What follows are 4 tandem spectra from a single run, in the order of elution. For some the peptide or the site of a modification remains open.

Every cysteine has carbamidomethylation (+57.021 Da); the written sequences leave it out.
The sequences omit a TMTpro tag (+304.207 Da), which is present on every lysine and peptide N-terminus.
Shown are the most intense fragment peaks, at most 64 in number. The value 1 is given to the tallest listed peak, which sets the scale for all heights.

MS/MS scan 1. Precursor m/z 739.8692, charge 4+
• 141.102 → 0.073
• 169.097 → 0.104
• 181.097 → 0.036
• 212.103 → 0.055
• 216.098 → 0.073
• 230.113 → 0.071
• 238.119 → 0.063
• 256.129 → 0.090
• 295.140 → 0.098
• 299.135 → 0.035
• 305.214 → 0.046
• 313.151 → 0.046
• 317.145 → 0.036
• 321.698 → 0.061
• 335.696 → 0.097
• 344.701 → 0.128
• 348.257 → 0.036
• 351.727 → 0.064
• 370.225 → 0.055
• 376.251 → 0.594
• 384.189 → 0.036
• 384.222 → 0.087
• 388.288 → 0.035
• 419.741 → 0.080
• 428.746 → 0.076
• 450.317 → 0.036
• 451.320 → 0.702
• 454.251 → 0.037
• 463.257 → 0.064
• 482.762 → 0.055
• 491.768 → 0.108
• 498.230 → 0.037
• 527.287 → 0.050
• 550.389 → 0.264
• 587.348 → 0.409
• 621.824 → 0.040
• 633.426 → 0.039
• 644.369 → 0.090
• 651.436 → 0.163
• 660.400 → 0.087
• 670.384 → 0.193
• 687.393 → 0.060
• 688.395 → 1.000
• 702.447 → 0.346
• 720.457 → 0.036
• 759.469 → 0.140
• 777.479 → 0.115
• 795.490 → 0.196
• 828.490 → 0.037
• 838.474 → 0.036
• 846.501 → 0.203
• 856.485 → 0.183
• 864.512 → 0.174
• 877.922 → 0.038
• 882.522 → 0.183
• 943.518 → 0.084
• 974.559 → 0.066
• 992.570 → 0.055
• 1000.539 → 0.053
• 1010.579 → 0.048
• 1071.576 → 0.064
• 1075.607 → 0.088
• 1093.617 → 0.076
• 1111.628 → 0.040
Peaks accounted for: no ion series assigned
Peptide call: no confident match
Neutral mass: 2955.448 Da

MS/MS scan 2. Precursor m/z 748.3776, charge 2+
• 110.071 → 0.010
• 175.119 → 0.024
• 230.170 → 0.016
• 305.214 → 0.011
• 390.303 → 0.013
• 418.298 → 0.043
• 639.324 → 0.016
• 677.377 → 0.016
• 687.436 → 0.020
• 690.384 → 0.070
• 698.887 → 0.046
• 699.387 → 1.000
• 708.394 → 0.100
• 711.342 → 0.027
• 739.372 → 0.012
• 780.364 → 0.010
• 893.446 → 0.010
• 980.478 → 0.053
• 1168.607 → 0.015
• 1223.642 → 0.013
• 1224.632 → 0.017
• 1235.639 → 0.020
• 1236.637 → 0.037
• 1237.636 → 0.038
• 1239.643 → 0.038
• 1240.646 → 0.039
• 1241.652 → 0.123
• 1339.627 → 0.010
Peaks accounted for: 175.119 = y1, 711.342 = y7, 418.298 = b1, 780.364 = y8-H3PO4, 893.446 = y9-H3PO4, 980.478 = y10-H3PO4, 687.436 = b4-H3PO4, 1223.642 = b10-H3PO4, 390.303 = a1, 699.387 = prec-H3PO4++, 739.372 = prec-H2O++, 305.214 = intact tag
Peptide call: ISIS[+79.9663]TSGGSFR, very likely
Modifications: phosphorylation on S4
Theoretical neutral mass: 1494.7404 Da
Protein match: Keratin, type II cytoskeletal 5 (KRT5, P13647)
Location: 74-84
Neutral mass: 1494.741 Da
Order taken from the database: S2-S4, T5-F10

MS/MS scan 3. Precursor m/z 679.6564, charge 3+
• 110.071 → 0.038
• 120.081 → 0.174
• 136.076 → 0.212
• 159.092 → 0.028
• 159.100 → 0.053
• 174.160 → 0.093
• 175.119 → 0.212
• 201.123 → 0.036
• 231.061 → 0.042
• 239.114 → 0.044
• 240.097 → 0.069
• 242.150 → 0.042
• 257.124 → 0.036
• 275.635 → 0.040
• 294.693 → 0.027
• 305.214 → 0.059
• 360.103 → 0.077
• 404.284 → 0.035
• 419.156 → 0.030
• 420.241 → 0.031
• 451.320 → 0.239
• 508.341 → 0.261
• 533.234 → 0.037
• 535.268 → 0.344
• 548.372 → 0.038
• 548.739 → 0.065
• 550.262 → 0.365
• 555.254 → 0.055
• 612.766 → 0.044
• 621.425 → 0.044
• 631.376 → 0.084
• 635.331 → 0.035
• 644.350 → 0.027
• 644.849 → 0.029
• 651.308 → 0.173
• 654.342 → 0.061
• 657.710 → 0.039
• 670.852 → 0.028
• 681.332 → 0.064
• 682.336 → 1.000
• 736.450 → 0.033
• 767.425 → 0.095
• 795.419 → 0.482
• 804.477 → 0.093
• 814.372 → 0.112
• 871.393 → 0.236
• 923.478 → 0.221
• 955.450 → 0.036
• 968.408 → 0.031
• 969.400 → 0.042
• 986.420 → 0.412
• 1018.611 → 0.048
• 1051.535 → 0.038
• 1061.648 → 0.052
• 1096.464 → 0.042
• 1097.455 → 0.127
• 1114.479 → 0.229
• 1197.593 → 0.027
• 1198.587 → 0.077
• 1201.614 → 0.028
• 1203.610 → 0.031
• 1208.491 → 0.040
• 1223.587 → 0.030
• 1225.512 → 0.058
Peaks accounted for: 175.119 = y1, 550.262 = y4, 275.635 = y4++, 651.308 = y5, 814.372 = y6, 871.393 = y7, 986.420 = y8, 1114.479 = y9, 420.241 = b1, 535.268 = b2, 682.336 = b3, 795.419 = b4, 923.478 = b5, 1051.535 = b6, 1223.587 = b8, 533.234 = y4-NH3, 968.408 = y8-H2O, 969.400 = y8-NH3, 1096.464 = y9-H2O, 1097.455 = y9-NH3, 548.739 = y9-H2O++, 1225.512 = y10-NH3, 612.766 = y10-H2O++, 654.342 = a3, 767.425 = a4, 242.150 = int LQ, 257.124 = int QQ, 120.081 = imm F, 136.076 = imm Y, 305.214 = intact tag
Peptide call: DDFLQQN[+0.9840]GYTPYDR, near certain
Modifications: deamidation on N7
Theoretical neutral mass: 2035.9448 Da
Protein match: V-type proton ATPase catalytic subunit A (Atp6v1a, P50516)
Location: 517-530
Neutral mass: 2035.947 Da
Order taken from the database: P11-D13

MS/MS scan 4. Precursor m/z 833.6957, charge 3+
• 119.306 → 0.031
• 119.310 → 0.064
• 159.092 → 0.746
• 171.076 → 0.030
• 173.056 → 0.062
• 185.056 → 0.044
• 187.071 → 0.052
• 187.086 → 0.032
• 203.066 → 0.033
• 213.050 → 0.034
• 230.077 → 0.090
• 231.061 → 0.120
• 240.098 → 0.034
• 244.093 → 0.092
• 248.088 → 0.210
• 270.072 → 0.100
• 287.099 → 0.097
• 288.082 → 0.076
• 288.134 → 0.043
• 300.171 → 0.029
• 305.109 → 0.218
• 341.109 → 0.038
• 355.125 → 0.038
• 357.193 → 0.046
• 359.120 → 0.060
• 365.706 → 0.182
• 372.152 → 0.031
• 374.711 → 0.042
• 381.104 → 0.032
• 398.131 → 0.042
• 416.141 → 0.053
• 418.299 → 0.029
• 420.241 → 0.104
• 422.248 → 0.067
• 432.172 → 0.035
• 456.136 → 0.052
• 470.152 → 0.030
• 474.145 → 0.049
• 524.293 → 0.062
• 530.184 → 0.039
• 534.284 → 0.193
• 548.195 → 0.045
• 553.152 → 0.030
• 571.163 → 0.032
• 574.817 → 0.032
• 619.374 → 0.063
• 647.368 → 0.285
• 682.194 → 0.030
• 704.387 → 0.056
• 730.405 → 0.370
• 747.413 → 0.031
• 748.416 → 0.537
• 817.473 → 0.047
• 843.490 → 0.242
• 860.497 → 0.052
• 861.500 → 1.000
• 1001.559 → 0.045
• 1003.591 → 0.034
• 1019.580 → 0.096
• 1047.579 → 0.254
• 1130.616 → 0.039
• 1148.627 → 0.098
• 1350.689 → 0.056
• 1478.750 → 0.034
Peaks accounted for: 248.088 = y2, 305.109 = y3, 548.195 = y6, 420.241 = b1, 534.284 = b2, 647.368 = b3, 748.416 = b4, 861.500 = b5, 1047.579 = b6, 1148.627 = b7, 1350.689 = b9, 1478.750 = b10, 230.077 = y2-H2O, 231.061 = y2-NH3, 287.099 = y3-H2O, 288.082 = y3-NH3, 416.141 = y4-H2O, 474.145 = y5-NH3, 530.184 = y6-H2O, 730.405 = b4-H2O, 843.490 = b5-H2O, 1130.616 = b7-H2O, 619.374 = a3, 1019.580 = a6, 173.056 = int DG, 185.056 = int SD-H2O, 187.071 = int GE, 203.066 = int SD, 244.093 = int DQ, 288.134 = int WT, 300.171 = int LW, 359.120 = int QDD, 372.152 = int DQQ, 432.172 = int TSDQ, 159.092 = imm W
Peptide call: DNLTLWTSDQQDDDGGEGN[+0.9840]N, likely; alternatively DNLTLWTSDQQDDDGGEGNN[+0.9840], long shot
Protein match: 14-3-3 protein gamma (Ywhag, P61982)
Location: 228-247
Neutral mass: 2498.065 Da

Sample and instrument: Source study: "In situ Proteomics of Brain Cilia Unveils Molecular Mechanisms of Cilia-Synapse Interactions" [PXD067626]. The material is from Mus musculus. The protein sample was treated with trypsin for digestion. The spectra were recorded with HCD fragmentation.